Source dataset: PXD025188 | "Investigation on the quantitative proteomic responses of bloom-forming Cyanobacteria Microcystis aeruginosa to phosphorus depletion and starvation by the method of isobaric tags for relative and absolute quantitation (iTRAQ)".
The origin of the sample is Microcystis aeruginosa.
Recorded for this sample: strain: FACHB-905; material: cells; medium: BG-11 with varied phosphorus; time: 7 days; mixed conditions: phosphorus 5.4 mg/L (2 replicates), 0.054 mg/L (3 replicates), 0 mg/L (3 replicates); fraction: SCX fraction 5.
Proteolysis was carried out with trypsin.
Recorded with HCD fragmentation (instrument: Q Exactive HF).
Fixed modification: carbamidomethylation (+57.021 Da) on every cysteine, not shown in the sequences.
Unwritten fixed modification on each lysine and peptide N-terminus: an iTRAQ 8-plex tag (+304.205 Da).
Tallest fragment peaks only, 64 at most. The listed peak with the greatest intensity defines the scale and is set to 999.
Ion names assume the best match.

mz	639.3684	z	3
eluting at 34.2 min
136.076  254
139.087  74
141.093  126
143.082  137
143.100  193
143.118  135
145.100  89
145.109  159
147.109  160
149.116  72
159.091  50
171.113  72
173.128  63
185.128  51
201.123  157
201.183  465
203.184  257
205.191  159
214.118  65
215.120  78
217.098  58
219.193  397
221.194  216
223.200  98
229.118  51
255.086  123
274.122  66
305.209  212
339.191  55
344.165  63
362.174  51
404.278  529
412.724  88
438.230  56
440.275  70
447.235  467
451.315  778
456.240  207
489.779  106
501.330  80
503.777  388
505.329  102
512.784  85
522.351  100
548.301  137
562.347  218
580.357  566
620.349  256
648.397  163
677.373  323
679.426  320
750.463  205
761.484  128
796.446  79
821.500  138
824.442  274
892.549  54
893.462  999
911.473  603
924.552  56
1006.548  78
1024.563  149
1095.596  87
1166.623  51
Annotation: y1 (451.315), y2 (580.357), y3 (679.426), y4 (750.463), y5 (821.500), b1 (404.278), b2 (505.329), b3 (620.349), b4 (677.373), b5 (824.442), b6 (911.473), b7 (1024.563), b8 (1095.596), b9 (1166.623), y2-H2O (562.347), b6-H2O (893.462), b7-H2O (1006.548), a5 (796.446), int AA (143.082), int AV-CO (143.118), int AV (171.113), int SL-CO (173.128), int LA (185.128), int SL (201.123), int AAA (214.118), int VE (229.118), whole tag (305.209)
Rank 1: VTDGFSLAAAVEK (secure, 99%)
Modified residues: only the fixed ones
Chemical formula: C72[13C]14H142N20[15N]2O26
Calculated mass: 1915.0876 Da
Cleavages seen: 12 of 12
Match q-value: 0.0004
From protein: Asparaginase (MAE_16860, B0JVH4)
Protein positions: 240-252
Taxon: Microcystis aeruginosa
Residues whose order the peaks leave open: none